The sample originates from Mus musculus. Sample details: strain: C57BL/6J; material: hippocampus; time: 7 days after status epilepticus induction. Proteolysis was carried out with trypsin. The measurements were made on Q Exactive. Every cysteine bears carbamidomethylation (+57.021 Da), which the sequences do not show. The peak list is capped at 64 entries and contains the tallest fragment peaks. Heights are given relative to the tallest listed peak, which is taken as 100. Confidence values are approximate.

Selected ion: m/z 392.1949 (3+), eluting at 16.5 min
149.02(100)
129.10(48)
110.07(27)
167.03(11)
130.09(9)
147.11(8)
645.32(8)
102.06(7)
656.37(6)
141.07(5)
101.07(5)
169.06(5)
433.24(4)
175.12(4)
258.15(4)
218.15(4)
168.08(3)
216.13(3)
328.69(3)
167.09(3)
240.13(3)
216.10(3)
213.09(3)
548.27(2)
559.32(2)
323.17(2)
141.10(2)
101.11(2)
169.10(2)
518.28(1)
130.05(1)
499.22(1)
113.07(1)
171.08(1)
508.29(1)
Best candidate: QGESKPDSQAK - confident, 99%
PTMs: none | Bonds covered: 5 of 10 | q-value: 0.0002
Explained peaks: a1 at 101.07, immonium K at 101.11, immonium E at 102.06, y1-H2O at 129.10, y1-NH3 at 130.09, y1 at 147.11, b2-H2O at 168.08, b2-NH3 at 169.06, y2 at 218.15, y6(2+) at 323.17, y4 at 433.24, y5 at 548.27, y6 at 645.32